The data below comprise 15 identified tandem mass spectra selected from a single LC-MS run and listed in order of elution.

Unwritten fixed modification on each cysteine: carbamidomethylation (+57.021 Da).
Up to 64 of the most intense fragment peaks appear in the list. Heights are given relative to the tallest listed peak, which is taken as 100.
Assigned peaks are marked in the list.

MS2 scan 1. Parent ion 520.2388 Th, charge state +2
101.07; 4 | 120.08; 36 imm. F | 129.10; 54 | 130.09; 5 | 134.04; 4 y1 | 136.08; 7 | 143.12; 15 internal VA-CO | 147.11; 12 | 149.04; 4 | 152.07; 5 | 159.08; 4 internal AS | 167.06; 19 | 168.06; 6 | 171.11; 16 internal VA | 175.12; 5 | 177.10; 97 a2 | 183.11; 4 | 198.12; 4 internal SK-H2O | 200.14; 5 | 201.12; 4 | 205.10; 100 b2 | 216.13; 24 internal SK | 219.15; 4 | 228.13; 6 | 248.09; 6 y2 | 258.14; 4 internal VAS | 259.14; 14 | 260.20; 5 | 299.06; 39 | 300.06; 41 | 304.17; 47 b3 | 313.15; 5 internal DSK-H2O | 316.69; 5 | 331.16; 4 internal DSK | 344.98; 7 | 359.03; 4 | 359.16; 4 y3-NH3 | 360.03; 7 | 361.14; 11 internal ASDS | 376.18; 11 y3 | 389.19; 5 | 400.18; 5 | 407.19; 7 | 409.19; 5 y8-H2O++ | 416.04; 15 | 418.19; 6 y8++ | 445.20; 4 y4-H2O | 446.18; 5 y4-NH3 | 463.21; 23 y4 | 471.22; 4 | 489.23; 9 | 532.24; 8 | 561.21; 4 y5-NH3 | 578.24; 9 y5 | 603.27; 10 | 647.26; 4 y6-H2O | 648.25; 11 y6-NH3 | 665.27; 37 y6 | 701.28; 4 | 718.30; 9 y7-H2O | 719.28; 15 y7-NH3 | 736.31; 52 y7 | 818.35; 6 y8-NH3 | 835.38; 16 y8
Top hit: GFVASDSKND (very high)

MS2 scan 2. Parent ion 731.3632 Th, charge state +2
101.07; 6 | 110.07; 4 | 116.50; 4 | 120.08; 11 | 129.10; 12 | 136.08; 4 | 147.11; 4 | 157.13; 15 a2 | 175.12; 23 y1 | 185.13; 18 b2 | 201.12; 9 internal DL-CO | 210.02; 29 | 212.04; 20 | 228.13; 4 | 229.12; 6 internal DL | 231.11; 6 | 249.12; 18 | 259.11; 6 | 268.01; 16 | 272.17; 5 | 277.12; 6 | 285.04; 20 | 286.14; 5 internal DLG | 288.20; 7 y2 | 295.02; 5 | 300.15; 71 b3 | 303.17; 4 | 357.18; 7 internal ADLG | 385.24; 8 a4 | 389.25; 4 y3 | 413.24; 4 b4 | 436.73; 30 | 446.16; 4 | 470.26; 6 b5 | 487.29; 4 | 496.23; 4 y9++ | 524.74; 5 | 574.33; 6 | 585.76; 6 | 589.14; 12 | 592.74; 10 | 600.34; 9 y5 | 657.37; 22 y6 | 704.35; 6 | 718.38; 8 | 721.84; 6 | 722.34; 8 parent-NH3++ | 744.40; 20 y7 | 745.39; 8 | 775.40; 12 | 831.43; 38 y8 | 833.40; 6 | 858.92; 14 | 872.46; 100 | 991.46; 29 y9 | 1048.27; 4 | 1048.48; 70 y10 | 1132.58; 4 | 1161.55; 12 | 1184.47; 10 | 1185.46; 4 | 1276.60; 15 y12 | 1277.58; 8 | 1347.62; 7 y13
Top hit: IADLGCSSGPNTIR as its M+1 isotope (very high)

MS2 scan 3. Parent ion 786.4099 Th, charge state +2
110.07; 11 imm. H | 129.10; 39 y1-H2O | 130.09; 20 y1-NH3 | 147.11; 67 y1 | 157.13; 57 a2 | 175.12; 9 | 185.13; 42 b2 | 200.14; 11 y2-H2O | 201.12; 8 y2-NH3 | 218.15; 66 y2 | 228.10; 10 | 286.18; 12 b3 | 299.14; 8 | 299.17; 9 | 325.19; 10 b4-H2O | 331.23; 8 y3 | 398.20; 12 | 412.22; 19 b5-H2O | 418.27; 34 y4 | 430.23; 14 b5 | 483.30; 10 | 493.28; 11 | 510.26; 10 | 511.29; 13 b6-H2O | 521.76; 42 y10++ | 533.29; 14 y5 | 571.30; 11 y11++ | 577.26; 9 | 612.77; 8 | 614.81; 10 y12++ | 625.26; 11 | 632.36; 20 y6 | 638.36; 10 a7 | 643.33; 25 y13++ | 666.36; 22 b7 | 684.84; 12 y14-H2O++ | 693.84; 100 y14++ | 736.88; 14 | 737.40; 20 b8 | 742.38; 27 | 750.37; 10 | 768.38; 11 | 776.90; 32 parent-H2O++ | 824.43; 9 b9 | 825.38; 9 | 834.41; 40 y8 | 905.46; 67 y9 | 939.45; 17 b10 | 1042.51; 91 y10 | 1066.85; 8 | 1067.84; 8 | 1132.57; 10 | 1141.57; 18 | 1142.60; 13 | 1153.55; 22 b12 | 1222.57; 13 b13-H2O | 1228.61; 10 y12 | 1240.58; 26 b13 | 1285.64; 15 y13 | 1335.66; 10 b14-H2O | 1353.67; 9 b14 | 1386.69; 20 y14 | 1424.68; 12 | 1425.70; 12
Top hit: AITGSVHASDVDSLAK as its M+1 isotope (very high)

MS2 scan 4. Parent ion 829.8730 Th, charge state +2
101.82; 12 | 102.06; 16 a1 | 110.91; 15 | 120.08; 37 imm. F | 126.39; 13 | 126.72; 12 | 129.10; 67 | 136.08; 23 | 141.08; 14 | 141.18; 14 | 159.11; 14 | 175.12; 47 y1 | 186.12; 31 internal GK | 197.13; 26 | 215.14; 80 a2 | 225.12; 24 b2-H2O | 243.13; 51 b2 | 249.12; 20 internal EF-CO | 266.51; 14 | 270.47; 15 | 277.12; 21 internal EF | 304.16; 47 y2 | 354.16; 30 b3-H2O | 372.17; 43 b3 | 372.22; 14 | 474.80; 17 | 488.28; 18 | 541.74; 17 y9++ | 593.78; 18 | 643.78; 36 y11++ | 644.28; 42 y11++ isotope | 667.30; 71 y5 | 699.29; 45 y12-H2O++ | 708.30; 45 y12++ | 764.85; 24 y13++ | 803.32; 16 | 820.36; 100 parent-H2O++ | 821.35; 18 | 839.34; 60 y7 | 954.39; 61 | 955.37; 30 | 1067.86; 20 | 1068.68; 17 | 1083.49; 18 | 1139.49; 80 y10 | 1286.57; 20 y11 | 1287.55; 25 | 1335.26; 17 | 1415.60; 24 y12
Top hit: EIEFGKDGDFSEER as its M+1 isotope (very high)
Protein match: methionine--tRNA ligase (AXG93_4022s1150, A0A176W0G5)

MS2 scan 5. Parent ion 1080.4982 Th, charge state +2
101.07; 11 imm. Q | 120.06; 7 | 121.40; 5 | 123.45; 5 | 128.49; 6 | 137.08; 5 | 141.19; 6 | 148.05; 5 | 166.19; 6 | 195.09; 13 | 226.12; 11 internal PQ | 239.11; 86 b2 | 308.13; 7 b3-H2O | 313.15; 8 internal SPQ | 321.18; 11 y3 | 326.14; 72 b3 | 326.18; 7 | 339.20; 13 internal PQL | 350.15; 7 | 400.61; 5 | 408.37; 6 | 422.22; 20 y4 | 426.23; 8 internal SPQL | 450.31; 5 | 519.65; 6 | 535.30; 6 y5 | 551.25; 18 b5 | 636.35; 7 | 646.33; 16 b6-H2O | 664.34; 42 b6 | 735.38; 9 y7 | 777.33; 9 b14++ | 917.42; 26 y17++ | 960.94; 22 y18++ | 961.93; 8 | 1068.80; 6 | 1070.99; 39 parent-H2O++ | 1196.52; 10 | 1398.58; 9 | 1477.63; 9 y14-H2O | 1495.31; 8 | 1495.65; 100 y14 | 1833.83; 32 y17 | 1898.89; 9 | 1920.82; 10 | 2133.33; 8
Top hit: THSPQLPSDENSMEALTSSK as its M+1 isotope (high)
Protein match: Ig-like domain-containing protein (MARPO_0023s0068, A0A2R6XCJ3)

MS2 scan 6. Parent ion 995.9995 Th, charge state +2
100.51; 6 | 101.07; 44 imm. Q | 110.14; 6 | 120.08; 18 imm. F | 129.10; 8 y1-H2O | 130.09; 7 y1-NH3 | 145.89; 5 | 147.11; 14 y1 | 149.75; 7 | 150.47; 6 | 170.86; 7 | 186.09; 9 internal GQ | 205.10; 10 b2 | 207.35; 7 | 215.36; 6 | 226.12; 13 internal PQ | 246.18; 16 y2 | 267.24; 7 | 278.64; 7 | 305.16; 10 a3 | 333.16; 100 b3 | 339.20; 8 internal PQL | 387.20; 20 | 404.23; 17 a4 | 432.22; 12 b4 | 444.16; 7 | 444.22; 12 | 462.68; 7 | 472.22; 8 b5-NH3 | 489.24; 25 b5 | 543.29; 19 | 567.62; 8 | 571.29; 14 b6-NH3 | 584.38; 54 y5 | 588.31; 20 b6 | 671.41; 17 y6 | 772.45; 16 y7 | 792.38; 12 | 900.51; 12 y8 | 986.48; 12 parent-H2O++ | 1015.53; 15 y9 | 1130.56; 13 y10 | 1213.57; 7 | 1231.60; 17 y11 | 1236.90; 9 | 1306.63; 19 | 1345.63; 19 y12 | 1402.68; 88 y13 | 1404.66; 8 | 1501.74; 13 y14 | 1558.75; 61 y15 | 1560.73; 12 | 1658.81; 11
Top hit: FGQVGVGNTDDQTSPQLVK as its M+1 isotope (very high)
Protein match: RCC1-like domain-containing protein (AXG93_4080s1070, A0A176VV40)

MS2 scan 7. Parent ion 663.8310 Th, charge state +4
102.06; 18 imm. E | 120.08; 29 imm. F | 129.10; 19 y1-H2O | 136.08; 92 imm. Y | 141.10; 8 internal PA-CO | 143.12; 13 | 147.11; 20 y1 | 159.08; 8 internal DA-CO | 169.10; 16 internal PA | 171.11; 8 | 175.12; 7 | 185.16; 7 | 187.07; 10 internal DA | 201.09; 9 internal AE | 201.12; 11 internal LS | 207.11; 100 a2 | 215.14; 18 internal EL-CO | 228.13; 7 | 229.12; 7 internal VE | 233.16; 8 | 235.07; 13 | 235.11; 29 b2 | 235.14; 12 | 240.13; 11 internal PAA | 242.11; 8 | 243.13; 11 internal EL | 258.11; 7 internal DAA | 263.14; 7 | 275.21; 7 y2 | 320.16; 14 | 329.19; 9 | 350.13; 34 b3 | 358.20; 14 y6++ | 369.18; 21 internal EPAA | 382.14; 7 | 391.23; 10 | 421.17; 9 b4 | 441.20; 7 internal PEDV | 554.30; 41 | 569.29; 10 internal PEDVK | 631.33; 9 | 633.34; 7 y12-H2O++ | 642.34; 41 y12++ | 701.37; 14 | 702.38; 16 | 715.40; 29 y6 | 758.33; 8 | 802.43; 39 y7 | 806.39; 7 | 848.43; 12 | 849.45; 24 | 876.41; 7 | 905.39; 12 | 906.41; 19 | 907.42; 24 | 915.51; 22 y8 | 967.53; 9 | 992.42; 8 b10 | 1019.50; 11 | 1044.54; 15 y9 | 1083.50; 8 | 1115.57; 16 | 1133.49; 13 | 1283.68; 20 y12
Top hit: AYDAAGGKEEFVEPAAELSPEDVKK as its M+2 isotope (very high)

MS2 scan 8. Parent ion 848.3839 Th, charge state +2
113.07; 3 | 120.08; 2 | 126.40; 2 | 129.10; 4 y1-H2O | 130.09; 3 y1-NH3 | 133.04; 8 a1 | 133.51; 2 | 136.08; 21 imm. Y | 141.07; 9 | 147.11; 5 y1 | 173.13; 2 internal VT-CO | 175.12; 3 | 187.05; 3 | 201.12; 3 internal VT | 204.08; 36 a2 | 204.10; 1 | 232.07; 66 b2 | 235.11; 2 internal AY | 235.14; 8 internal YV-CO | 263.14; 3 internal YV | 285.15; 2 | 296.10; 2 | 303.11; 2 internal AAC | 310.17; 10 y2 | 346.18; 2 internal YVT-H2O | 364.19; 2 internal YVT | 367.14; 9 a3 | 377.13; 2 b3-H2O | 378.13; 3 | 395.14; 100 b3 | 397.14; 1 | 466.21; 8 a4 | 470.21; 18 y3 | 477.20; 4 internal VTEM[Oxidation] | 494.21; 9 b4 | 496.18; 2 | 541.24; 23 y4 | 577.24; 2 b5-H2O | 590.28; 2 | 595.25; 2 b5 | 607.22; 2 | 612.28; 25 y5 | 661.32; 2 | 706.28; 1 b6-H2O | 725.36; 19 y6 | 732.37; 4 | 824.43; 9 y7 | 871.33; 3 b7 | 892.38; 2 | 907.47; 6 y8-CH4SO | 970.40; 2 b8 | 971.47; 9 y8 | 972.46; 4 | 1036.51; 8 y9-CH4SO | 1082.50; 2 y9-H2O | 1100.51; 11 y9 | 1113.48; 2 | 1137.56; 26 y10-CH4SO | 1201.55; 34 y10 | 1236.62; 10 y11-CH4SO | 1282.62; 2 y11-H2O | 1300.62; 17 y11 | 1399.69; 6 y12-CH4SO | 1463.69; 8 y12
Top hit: CAYVTEM[Oxidation]VLAACYK as its M+1 isotope (very high)
Protein match: Fructose-bisphosphate aldolase (AXG93_4324s1250, A0A176VZW8)

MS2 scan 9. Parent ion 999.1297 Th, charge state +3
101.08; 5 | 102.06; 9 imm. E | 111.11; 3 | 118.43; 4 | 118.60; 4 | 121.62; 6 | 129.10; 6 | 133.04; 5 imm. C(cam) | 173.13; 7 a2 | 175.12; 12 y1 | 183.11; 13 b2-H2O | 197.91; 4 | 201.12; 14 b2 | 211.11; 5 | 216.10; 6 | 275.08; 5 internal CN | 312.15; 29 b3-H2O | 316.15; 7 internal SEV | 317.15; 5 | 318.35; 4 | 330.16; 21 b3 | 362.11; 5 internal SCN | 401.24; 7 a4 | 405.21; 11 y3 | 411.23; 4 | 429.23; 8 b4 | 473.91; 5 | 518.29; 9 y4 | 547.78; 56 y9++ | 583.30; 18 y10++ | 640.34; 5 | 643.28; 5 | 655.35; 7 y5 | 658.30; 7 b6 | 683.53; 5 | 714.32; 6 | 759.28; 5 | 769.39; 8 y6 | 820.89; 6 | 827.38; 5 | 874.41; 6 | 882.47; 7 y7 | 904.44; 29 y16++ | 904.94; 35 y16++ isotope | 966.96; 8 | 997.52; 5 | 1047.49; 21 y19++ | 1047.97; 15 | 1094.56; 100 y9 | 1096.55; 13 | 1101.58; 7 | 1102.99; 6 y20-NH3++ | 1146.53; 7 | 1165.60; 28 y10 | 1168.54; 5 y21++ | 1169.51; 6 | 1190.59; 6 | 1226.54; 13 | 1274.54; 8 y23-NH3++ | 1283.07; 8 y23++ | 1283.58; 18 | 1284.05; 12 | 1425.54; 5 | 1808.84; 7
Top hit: LSEVNDNQGNDPASCNLAPDLNHITER as its M+2 isotope (high)
Protein match: Protein kinase domain-containing protein (AXG93_3943s1050, A0A176WD77)

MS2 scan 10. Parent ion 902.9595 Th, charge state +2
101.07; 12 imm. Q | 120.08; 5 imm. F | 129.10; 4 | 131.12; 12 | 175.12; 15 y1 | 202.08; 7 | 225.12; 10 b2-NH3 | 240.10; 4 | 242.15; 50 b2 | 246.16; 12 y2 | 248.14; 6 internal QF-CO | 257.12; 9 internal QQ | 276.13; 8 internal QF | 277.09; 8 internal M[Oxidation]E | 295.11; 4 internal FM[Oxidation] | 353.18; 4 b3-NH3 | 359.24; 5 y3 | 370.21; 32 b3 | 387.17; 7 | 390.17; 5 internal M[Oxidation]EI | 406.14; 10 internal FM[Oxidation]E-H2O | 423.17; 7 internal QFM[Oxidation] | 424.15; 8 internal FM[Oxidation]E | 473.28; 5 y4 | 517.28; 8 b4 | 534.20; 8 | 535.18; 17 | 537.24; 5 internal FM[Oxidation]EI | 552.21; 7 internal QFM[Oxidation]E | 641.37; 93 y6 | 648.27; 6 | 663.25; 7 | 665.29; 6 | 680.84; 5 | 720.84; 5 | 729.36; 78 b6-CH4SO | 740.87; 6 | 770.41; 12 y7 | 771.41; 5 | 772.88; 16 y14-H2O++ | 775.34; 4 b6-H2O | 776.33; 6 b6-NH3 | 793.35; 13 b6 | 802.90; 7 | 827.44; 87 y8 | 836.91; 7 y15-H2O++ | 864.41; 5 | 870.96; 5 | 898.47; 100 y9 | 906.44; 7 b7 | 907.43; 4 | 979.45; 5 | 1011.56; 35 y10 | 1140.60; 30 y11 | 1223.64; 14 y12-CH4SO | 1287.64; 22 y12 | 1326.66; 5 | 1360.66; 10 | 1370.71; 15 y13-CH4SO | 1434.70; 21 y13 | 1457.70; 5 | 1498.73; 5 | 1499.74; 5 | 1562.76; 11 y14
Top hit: IQQFM[Oxidation]EIAGEPANLAR as its M+1 isotope (very high)

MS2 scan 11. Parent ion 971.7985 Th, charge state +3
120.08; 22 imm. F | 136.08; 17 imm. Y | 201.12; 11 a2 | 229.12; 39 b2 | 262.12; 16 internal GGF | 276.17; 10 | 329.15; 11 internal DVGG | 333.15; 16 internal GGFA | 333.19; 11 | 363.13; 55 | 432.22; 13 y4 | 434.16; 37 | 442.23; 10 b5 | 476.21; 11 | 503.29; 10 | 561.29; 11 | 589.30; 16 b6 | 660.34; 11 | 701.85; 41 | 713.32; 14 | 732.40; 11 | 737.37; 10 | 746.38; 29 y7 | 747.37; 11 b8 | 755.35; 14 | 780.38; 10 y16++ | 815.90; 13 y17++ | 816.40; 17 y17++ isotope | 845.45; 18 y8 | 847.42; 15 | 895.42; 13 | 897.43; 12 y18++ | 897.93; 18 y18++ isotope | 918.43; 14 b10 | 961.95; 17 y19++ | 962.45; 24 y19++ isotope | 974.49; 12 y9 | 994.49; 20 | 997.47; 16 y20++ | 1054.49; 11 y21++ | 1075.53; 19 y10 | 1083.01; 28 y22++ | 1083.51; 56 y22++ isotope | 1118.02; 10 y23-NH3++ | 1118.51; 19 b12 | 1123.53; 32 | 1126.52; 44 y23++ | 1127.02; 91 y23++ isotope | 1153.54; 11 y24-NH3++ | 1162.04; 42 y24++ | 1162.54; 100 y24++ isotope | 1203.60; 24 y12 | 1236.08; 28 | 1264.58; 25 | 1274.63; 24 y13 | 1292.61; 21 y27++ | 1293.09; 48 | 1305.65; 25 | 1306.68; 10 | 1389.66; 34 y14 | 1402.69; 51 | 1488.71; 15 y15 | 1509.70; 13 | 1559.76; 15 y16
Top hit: LDVGGFASGNAEYAAVDAGATEVGKENGNK as its M+2 isotope (very high)

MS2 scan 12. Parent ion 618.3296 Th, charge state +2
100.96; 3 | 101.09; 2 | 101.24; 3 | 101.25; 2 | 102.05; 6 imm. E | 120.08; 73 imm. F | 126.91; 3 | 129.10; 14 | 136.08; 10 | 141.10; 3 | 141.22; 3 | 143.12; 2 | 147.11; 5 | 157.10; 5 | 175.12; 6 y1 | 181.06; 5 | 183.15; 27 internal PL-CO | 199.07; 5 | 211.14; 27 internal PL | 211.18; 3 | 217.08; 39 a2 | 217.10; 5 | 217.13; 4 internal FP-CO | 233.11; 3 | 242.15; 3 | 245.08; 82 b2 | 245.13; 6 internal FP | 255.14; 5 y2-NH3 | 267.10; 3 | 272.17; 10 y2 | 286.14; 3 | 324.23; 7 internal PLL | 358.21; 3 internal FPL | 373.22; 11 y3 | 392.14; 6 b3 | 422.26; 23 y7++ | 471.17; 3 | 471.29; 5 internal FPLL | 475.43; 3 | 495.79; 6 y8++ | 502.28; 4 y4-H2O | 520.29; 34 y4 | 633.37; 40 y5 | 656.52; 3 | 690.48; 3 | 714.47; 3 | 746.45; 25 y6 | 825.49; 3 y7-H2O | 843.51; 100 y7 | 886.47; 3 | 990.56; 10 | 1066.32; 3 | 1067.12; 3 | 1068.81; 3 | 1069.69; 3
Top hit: DEFPLLFTPR as its M+1 isotope (very high)
Protein match: SSUH2-like protein (AXG93_698s1090, A0A176VEW3)

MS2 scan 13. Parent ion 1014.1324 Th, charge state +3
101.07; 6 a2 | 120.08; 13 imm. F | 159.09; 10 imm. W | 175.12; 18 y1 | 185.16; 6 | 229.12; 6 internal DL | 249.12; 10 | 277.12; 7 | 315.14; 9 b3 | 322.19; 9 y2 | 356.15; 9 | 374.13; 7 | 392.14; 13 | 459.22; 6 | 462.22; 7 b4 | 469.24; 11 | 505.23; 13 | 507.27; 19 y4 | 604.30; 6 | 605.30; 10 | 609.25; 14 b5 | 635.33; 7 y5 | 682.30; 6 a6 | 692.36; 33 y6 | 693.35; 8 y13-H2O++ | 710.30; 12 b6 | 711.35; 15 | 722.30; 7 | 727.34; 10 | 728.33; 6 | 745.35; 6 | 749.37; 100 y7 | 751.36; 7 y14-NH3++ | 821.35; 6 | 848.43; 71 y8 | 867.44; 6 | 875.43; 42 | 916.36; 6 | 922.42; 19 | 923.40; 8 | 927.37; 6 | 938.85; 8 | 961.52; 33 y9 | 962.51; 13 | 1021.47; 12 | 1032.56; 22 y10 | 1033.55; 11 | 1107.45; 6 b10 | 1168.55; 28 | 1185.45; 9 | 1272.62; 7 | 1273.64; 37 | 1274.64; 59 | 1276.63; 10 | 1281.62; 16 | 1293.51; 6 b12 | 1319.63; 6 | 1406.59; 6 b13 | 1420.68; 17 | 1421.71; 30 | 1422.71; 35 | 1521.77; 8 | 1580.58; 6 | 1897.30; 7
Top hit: GAWFM[Oxidation]TPDGQADLDDEELAIVGGQGQFR as its M+1 isotope (very high)
Protein match: Dirigent protein (AXG93_777s1060, A0A176VNV7)

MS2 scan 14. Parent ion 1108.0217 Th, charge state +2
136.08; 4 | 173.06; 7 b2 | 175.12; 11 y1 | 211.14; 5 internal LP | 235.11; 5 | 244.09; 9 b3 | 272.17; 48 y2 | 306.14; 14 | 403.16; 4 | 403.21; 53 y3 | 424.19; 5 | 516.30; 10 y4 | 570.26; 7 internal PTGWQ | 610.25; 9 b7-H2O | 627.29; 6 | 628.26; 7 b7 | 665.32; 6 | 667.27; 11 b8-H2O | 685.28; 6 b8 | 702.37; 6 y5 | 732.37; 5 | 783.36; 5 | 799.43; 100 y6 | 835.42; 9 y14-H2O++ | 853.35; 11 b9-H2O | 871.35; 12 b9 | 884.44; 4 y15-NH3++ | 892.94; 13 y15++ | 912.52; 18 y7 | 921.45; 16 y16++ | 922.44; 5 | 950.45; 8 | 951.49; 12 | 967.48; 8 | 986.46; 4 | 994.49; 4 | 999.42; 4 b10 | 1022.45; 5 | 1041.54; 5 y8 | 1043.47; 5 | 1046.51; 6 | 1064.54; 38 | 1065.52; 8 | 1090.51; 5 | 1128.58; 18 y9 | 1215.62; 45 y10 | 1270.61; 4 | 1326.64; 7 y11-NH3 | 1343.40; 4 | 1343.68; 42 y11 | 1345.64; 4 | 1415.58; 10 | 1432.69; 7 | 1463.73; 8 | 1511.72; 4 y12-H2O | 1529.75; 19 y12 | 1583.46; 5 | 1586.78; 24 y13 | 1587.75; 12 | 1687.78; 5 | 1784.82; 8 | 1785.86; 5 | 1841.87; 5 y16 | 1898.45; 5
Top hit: DGAEGPTGWQSSELPWLMPR as its M+1 isotope (very high)

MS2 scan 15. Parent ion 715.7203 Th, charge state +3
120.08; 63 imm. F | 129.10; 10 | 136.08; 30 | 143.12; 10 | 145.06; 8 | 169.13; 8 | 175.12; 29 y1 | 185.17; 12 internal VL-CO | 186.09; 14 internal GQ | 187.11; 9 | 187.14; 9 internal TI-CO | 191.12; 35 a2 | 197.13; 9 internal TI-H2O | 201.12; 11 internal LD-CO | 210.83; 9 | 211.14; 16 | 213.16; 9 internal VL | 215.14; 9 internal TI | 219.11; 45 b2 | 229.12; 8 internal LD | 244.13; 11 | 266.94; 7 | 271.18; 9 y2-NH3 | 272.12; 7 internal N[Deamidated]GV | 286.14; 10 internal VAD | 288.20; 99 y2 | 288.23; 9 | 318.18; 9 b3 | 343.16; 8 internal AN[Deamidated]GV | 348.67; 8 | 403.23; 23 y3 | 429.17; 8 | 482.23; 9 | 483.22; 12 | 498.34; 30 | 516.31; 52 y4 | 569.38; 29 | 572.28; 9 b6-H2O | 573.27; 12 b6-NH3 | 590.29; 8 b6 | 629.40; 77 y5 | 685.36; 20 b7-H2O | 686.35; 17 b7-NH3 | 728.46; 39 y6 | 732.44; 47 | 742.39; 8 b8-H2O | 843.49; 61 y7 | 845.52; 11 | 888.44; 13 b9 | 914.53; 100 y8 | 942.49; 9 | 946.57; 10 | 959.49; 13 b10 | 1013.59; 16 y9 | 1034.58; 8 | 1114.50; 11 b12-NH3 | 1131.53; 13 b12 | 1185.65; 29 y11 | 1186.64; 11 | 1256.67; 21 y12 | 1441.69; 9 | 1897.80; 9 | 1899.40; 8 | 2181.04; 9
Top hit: AFVGNTIGQAN[Deamidated]GVADVLLDLR as its M+1 isotope (high)

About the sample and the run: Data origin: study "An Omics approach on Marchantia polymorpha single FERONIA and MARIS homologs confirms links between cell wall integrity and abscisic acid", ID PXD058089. Organism(s): Marchantia polymorpha. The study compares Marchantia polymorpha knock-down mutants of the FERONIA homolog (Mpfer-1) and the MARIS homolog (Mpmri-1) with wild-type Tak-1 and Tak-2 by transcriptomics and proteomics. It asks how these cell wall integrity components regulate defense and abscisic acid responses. Conditions of this sample: run type: fraction series; material: thallus with rhizoids; pooled conditions: Tak-1, Tak-2, Mpfer-1, Mpmri-1; extract: strong cation exchange fractionation; fraction: SCX fraction 6. The peptides result from digestion with trypsin. The measurements used Q Exactive Plus as the mass spectrometer and HCD for fragmentation.